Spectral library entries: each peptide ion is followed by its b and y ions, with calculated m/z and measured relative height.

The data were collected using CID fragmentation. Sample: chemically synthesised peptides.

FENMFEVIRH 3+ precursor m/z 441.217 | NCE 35
• 156.077 ... 9 <y1>
• 156.593 ... 2 <y2 2+>
• 213.135 ... 2 <y3 2+>
• 262.669 ... 6 <y4 2+>
• 277.118 ... 17 <b2>
• 312.178 ... 6 <y2>
• 327.190 ... 4 <y5 2+>
• 391.161 ... 6 <b3>
• 400.724 ... 7 <y6 2+>
• 425.262 ... 17 <y3>
• 466.245 ... 7 <y7 2+>
• 522.202 ... 7 <b4>
• 523.266 ... 100 <y8 2+>
• 524.330 ... 24 <y4>
• 583.787 ... 5 <b9 2+>
• 587.787 ... 19 <y9 2+>
• 653.373 ... 8 <y5>
• 669.270 ... 3 <b5>
• 798.313 ... 4 <b6>
• 800.441 ... 6 <y6>

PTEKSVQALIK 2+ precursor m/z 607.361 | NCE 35
• 199.108 ... 6 <b2>
• 260.197 ... 13 <y2>
• 272.142 ... 3 <b5 2+>
• 286.692 ... 1 <y5 2+>
• 328.150 ... 12 <b3>
• 373.281 ... 13 <y3>
• 385.706 ... 4 <b7 2+>
• 421.224 ... 9 <b8 2+>
• 443.790 ... 13 <y8 2+>
• 444.318 ... 18 <y4>
• 456.245 ... 24 <b4>
• 477.766 ... 25 <b9 2+>
• 508.311 ... 13 <y9 2+>
• 534.308 ... 13 <b10 2+>
• 543.277 ... 19 <b5>
• 558.835 ... 75 <y10 2+>
• 572.377 ... 31 <y5>
• 642.346 ... 9 <b6>
• 671.445 ... 29 <y6>
• 758.477 ... 100 <y7>
• 770.404 ... 15 <b7>
• 841.441 ... 13 <b8>
• 886.572 ... 40 <y8>
• 954.525 ... 35 <b9>
• 1015.615 ... 28 <y9>
• 1067.609 ... 37 <b10>
• 1116.662 ... 7 <y10>

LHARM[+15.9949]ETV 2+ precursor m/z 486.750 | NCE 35
• 219.134 ... 6 <y2>
• 251.150 ... 60 <b2>
• 322.187 ... 9 <b3>
• 348.177 ... 3 <y3>
• 377.687 ... 16 <b6 2+>
• 428.211 ... 100 <b7 2+>
• 430.208 ... 68 <y7 2+>
• 478.288 ... 69 <b4>
• 625.324 ... 2 <b5>
• 651.313 ... 12 <y5>
• 722.350 ... 82 <y6>
• 754.366 ... 9 <b6>
• 855.414 ... 2 <b7>
• 859.409 ... 1 <y7>

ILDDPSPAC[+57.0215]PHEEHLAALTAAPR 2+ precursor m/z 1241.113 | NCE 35
• 515.294 ... 2 <y5>
• 628.378 ... 2 <y6>
• 699.415 ... 3 <y7>
• 708.373 ... 1 <y13 2+>
• 756.900 ... 4 <y14 2+>
• 770.452 ... 5 <y8>
• 836.915 ... 2 <y15 2+>
• 883.536 ... 3 <y9>
• 920.960 ... 22 <y17 2+>
• 964.476 ... 3 <y18 2+>
• 969.435 ... 7 <b9>
• 1013.002 ... 100 <y19 2+>
• 1020.595 ... 6 <y10>
• 1070.516 ... 13 <y20 2+>
• 1128.029 ... 2 <y21 2+>
• 1149.637 ... 5 <y11>
• 1203.546 ... 1 <b11>
• 1278.680 ... 3 <y12>
• 1332.589 ... 2 <b12>
• 1415.739 ... 2 <y13>
• 1461.631 ... 2 <b13>
• 1512.792 ... 15 <y14>
• 1672.822 ... 2 <y15>
• 1711.774 ... 1 <b15>
• 1840.912 ... 1 <y17>

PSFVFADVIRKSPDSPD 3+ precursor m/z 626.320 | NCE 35
• 185.092 ... 2 <b2>
• 231.098 ... 5 <y2>
• 318.130 ... 4 <y3>
• 332.160 ... 5 <b3>
• 373.172 ... 1 <y7 2+>
• 431.229 ... 3 <b4>
• 433.157 ... 2 <y4>
• 507.764 ... 1 <y9 2+>
• 530.209 ... 5 <y5>
• 557.299 ... 20 <y10 2+>
• 566.811 ... 3 <b10 2+>
• 578.297 ... 6 <b5>
• 614.812 ... 8 <y11 2+>
• 617.241 ... 5 <y6>
• 649.334 ... 1 <b6>
• 650.331 ... 8 <y12 2+>
• 674.375 ... 4 <b12 2+>
• 722.901 ... 2 <b13 2+>
• 723.865 ... 53 <y13 2+>
• 745.336 ... 2 <y7>
• 764.361 ... 8 <b7>
• 773.399 ... 41 <y14 2+>
• 780.414 ... 11 <b14 2+>
• 823.930 ... 14 <b15 2+>
• 846.933 ... 100 <y15 2+>
• 863.430 ... 2 <b8>
• 872.457 ... 4 <b16 2+>
• 890.449 ... 68 <y16 2+>
• 901.437 ... 1 <y8>

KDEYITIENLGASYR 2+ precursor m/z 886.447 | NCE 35
• 338.182 ... 3 <y2>
• 373.172 ... 3 <b3>
• 425.214 ... 5 <y3>
• 496.251 ... 4 <y4>
• 536.235 ... 4 <b4>
• 553.273 ... 21 <y5>
• 553.772 ... 3 <b9 2+>
• 649.319 ... 19 <b5>
• 666.357 ... 8 <y6>
• 750.367 ... 9 <b6>
• 780.400 ... 24 <y7>
• 822.399 ... 1 <y14 2+>
• 863.451 ... 21 <b7>
• 909.442 ... 52 <y8>
• 992.494 ... 10 <b8>
• 1022.527 ... 29 <y9>
• 1106.536 ... 6 <b9>
• 1123.574 ... 100 <y10>
• 1219.620 ... 10 <b10>
• 1236.658 ... 28 <y11>
• 1276.642 ... 4 <b11>
• 1347.679 ... 3 <b12>
• 1399.722 ... 10 <y12>
• 1434.711 ... 1 <b13>
• 1528.764 ... 9 <y13>
• 1597.774 ... 3 <b14>
• 1643.791 ... 12 <y14>

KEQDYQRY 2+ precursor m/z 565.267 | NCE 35
• 182.081 ... 15 <y1>
• 251.119 ... 2 <b4 2+>
• 258.145 ... 6 <b2>
• 332.650 ... 2 <b5 2+>
• 338.182 ... 15 <y2>
• 372.669 ... 1 <y5 2+>
• 386.203 ... 4 <b3>
• 436.698 ... 3 <y6 2+>
• 466.241 ... 37 <y3>
• 474.730 ... 52 <b7 2+>
• 501.230 ... 57 <b4>
• 629.304 ... 100 <y4>
• 664.294 ... 4 <b5>
• 744.331 ... 35 <y5>
• 792.352 ... 5 <b6>
• 872.390 ... 74 <y6>
• 948.453 ... 2 <b7>
• 1001.432 ... 80 <y7>

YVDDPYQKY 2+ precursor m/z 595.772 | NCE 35
• 182.081 ... 3 <y1>
• 263.139 ... 29 <b2>
• 310.176 ... 19 <y2>
• 378.166 ... 11 <b3>
• 438.235 ... 3 <y3>
• 464.706 ... 2 <y7 2+>
• 493.193 ... 25 <b4>
• 505.235 ... 6 <b8 2+>
• 514.240 ... 3 <y8 2+>
• 601.298 ... 1 <y4>
• 698.351 ... 42 <y5>
• 753.309 ... 6 <b6>
• 813.378 ... 18 <y6>
• 881.368 ... 32 <b7>
• 928.405 ... 100 <y7>
• 1009.463 ... 13 <b8>
• 1027.473 ... 4 <y8>

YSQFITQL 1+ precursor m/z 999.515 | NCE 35
• 361.208 ... 9 <y3>
• 379.161 ... 10 <b3>
• 474.292 ... 6 <y4>
• 526.230 ... 17 <b4>
• 621.361 ... 29 <y5>
• 639.314 ... 69 <b5>
• 740.361 ... 34 <b6>
• 749.419 ... 10 <y6>
• 836.451 ... 1 <y7>
• 868.420 ... 100 <b7>

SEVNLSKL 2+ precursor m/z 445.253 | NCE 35
• 132.102 ... 10 <y1>
• 217.082 ... 61 <b2>
• 230.660 ... 2 <y4 2+>
• 260.197 ... 13 <y2>
• 287.682 ... 2 <y5 2+>
• 316.150 ... 21 <b3>
• 337.216 ... 4 <y6 2+>
• 347.229 ... 26 <y3>
• 379.706 ... 32 <b7 2+>
• 401.737 ... 4 <y7 2+>
• 430.193 ... 17 <b4>
• 460.313 ... 11 <y4>
• 543.277 ... 21 <b5>
• 574.356 ... 39 <y5>
• 630.309 ... 28 <b6>
• 673.424 ... 100 <y6>
• 758.404 ... 54 <b7>

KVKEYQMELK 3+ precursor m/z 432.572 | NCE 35
• 130.602 ... 6 <y2 2+>
• 147.113 ... 10 <y1>
• 195.123 ... 1 <y3 2+>
• 228.171 ... 6 <b2>
• 243.158 ... 6 <b4 2+>
• 260.197 ... 87 <y2>
• 260.644 ... 17 <y4 2+>
• 324.673 ... 5 <y5 2+>
• 356.266 ... 2 <b3>
• 388.719 ... 3 <b6 2+>
• 389.239 ... 9 <y3>
• 406.205 ... 8 <y6 2+>
• 454.239 ... 2 <b7 2+>
• 470.726 ... 2 <y7 2+>
• 485.308 ... 3 <b4>
• 518.760 ... 50 <b8 2+>
• 520.280 ... 40 <y4>
• 534.773 ... 24 <y8 2+>
• 575.302 ... 24 <b9 2+>
• 584.308 ... 100 <y9 2+>
• 648.372 ... 9 <b5>
• 776.430 ... 2 <b6>
• 811.402 ... 3 <y6>
• 940.444 ... 6 <y7>

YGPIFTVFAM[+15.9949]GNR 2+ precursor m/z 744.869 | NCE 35
• 289.162 ... 2 <y2>
• 318.145 ... 5 <b3>
• 346.183 ... 12 <y3>
• 431.229 ... 13 <b4>
• 493.219 ... 22 <y4>
• 564.256 ... 41 <y5>
• 578.297 ... 42 <b5>
• 586.300 ... 1 <y10 2+>
• 634.826 ... 90 <y11 2+>
• 663.337 ... 13 <y12 2+>
• 679.345 ... 16 <b6>
• 711.324 ... 100 <y6>
• 778.413 ... 18 <b7>
• 810.393 ... 41 <y7>
• 911.440 ... 96 <y8>
• 925.482 ... 16 <b8>
• 996.519 ... 13 <b9>
• 1058.509 ... 76 <y9>
• 1143.554 ... 9 <b10>
• 1171.593 ... 4 <y10>
• 1200.576 ... 2 <b11>
• 1268.646 ... 1 <y11>
• 1314.619 ... 5 <b12>
• 1325.667 ... 2 <y12>